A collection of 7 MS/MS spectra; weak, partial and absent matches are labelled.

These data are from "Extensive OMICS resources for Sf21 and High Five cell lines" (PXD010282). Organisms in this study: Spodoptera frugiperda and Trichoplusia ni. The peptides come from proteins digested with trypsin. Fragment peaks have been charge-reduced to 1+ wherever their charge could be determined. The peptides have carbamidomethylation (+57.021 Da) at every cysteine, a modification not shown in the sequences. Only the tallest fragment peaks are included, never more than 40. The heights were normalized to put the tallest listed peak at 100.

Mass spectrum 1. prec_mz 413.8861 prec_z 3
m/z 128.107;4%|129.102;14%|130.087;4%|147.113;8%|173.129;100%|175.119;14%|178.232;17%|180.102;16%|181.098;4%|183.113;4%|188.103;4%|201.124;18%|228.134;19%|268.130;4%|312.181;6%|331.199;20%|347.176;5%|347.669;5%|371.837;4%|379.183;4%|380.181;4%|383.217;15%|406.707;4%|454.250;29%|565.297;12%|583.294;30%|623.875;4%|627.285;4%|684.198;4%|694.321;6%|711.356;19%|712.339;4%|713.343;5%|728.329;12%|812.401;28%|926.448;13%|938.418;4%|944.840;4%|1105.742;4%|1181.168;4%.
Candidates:
1) TVLNTQEAAHR (99%)
Bond coverage: 9 of 10
Neutral mass: 1238.636 Da
Ions assigned: 173.129 (a2) | 583.294 (y5) | 454.250 (y4) | 812.401 (y7) | 228.134 (internal LN) | 711.356 (y6) | 201.124 (b2) | 383.217 (y3) | 175.119 (y1) | 926.448 (y8) | 312.181 (y2) | 694.321 (y6-NH3) | 347.669 (y6-NH3^2) | 347.176 (y6-H2O^2) | 406.707 (y7^2) | 183.113 (b2-H2O)

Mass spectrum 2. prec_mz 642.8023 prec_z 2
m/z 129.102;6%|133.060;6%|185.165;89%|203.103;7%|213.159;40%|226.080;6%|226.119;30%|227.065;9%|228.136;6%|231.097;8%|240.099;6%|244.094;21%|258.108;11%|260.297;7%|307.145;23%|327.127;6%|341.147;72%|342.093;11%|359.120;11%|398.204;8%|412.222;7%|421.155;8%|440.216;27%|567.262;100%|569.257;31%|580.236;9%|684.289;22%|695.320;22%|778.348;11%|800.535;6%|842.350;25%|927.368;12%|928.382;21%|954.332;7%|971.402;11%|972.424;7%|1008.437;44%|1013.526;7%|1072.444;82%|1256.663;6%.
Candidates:
1) VITEM[+15.9949]GAPYCK (99%)
Bond coverage: 6 of 10
Neutral mass: 1283.590 Da
Ions assigned: 567.262 (y4) | 185.165 (a2) | 1072.444 (y9) | 213.159 (b2) | 226.119 (internal GAP) | 842.350 (y7) | 307.145 (y2) | 695.320 (y6) | 971.402 (y8) | 231.097 (internal TE) | 421.155 (internal PYC) | 203.103 (internal TE-CO) | 129.102 (y1-H2O)

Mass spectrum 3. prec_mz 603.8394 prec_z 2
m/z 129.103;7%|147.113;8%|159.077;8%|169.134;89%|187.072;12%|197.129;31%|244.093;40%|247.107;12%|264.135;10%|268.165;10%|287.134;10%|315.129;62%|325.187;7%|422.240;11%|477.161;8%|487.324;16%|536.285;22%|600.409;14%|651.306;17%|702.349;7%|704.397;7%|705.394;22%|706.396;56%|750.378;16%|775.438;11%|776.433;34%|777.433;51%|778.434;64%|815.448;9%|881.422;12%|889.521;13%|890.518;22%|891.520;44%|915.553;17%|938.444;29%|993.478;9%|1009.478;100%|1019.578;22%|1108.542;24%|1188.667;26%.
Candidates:
1) QYSDLIIQVK (90%)
Bond coverage: 4 of 9
Neutral mass: 1205.664 Da
Ions assigned: 915.553 (y8) | 487.324 (y4) | 600.409 (y5) | 264.135 (a2) | 477.161 (b4-NH3) | 147.113 (y1) | 702.349 (b6-H2O) | 129.103 (y1-H2O)

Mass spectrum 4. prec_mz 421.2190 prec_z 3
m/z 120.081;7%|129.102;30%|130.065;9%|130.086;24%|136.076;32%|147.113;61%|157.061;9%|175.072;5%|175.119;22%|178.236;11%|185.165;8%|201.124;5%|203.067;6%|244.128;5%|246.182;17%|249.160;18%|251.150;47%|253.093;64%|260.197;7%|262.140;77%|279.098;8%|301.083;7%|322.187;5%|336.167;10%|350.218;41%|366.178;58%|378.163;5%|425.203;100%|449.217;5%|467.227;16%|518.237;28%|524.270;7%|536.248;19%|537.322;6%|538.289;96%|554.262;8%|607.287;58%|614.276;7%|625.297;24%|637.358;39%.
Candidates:
1) DHITSAVIYDK (99%)
Bond coverage: 9 of 10
Neutral mass: 1260.635 Da
Ions assigned: 425.203 (y3) | 538.289 (y4) | 262.140 (y2) | 253.093 (b2) | 147.113 (y1) | 607.287 (b6-H2O) | 366.178 (b3) | 251.150 (internal HI) | 637.358 (y5) | 136.076 (Y immonium) | 129.102 (y1-H2O) | 625.297 (b6) | 130.086 (y1-NH3) | 536.248 (b5-H2O) | 467.227 (b4) | 554.262 (b5) | 279.098 (internal YD) | 244.128 (y2-H2O) | 449.217 (b4-H2O)

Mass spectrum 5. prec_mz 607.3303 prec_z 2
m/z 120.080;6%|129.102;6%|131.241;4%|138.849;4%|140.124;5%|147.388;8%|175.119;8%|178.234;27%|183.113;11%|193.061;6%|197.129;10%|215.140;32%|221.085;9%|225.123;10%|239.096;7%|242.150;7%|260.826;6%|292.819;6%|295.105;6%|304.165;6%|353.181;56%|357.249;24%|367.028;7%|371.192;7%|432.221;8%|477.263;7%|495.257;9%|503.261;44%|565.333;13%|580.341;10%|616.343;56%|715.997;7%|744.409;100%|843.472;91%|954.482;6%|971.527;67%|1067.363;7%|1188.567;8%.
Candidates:
1) ELQVQLAQER (99%)
Bond coverage: 8 of 9
Neutral mass: 1212.646 Da
Ions assigned: 744.409 (y6) | 843.472 (y7) | 971.527 (y8) | 353.181 (b3-H2O) | 616.343 (y5) | 503.261 (y4) | 215.140 (a2) | 225.123 (b2-H2O) | 432.221 (y3) | 175.119 (y1) | 242.150 (internal LQ) | 371.192 (b3) | 477.263 (y8-H2O^2) | 304.165 (y2)

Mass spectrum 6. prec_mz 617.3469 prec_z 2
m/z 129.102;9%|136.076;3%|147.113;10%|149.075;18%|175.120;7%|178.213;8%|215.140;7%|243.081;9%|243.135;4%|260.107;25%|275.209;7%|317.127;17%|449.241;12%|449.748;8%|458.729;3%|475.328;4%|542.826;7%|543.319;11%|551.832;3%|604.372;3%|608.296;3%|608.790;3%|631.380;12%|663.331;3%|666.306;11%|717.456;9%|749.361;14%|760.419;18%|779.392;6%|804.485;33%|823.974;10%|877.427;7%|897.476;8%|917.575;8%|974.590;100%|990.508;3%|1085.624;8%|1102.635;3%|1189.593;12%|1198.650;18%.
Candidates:
1) MQGLSIESLKK (50%)
2) MQGLSLESLKK (50%)
These differ only by I and L, which have the same mass.
Neutral mass: 1232.679 Da
Ions assigned, assuming the first: 974.590 (y9) | 804.485 (y7) | 260.107 (b2) | 317.127 (b3) | 543.319 (y10-NH3^2) | 147.113 (y1) | 129.102 (y1-H2O) | 243.081 (b2-NH3) | 717.456 (y6) | 917.575 (y8) | 1085.624 (y10-NH3) | 275.209 (y2) | 215.140 (internal IE-CO) | 542.826 (y10-H2O^2) | 243.135 (internal IE) | 475.328 (y4) | 604.372 (y5) | 551.832 (y10^2) | 1102.635 (y10)

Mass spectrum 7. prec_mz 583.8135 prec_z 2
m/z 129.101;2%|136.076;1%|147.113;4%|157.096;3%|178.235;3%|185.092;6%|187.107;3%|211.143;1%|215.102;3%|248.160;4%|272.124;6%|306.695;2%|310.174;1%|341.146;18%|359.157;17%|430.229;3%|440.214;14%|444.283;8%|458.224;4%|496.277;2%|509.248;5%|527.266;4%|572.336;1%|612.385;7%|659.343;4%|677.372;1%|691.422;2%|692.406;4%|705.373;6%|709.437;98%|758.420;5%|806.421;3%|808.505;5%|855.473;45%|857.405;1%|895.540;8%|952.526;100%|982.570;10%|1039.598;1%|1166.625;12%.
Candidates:
1) VDPPWQPVTK (99%)
Bond coverage: 7 of 9
Neutral mass: 1165.612 Da
Ions assigned: 952.526 (y8) | 855.473 (y7) | 1166.625 (parent) | 444.283 (y4) | 705.373 (internal PPWQPV) | 758.420 (y6) | 509.248 (internal PPWQ) | 147.113 (y1) | 248.160 (y2) | 187.107 (a2) | 215.102 (b2) | 129.101 (y1-H2O) | 572.336 (y5)